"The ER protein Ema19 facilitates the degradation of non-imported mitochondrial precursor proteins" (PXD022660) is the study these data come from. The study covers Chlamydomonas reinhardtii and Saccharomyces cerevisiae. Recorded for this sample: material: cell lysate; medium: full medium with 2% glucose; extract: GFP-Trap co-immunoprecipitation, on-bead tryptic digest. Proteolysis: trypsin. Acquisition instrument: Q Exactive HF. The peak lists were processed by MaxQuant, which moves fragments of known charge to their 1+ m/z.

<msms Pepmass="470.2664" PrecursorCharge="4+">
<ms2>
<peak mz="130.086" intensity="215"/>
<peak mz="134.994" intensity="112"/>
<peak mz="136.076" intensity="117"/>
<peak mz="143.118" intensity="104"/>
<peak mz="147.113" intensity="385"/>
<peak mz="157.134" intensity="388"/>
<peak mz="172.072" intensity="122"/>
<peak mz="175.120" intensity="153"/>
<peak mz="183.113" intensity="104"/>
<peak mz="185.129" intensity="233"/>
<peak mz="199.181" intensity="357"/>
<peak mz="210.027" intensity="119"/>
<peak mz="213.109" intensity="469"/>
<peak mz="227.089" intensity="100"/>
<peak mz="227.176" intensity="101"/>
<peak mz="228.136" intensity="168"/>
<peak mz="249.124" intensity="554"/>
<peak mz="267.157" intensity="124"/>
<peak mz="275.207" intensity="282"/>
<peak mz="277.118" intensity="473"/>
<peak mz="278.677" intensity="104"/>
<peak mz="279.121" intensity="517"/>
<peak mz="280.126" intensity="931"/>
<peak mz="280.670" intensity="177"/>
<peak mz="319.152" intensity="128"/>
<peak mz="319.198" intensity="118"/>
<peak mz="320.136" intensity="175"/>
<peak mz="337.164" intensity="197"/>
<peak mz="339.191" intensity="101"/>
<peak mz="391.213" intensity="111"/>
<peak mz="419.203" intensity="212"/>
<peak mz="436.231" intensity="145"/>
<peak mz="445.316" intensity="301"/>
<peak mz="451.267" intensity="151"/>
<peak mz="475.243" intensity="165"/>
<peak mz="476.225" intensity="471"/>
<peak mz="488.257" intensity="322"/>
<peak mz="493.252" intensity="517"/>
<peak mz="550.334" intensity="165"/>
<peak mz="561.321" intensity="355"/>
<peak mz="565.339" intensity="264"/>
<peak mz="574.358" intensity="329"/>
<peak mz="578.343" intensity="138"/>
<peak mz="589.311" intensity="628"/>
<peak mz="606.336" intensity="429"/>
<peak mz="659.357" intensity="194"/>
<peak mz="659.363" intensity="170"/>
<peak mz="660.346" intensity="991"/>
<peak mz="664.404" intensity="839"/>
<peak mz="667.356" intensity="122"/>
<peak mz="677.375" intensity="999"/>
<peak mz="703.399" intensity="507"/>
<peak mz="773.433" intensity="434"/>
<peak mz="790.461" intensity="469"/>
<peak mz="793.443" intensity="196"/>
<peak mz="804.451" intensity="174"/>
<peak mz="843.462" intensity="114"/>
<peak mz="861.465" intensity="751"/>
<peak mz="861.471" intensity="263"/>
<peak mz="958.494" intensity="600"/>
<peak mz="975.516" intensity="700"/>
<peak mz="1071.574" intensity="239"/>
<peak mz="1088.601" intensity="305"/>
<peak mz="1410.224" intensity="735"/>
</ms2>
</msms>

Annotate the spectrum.
y1-NH3+ at 130.086, y1+ at 147.113, int. IA-CO at 157.134, int. NG at 172.072, int. IA at 185.129, int. LL-CO at 199.181, int. LL at 227.176, int. LN at 228.136, y2+ at 275.207, y5-H2O++ at 278.677, b3-H2O+ at 319.152, b3-NH3+ at 320.136, b3+ at 337.164, b7++ at 339.191, b4-NH3+ at 419.203, b4+ at 436.231, y4+ at 445.316, b5-H2O+ at 475.243, b5-NH3+ at 476.225, y9++ at 488.257, b5+ at 493.252, y5+ at 574.358, a6+ at 578.343, b6-NH3+ at 589.311, b6+ at 606.336, b7-H2O+ at 659.363, b7-NH3+ at 660.346, b7+ at 677.375, y6+ at 703.399, b8-NH3+ at 773.433, b8+ at 790.461, y7+ at 804.451, y8-H2O+ at 843.462, y8+ at 861.465, y9-NH3+ at 958.494, y9+ at 975.516, y10-NH3+ at 1071.574, y10+ at 1088.601

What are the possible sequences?
QAHVGIALLNGTEEGLKK
Probability: 99%

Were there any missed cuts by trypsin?
The missed-cleavage count is 1, with no cut after K17.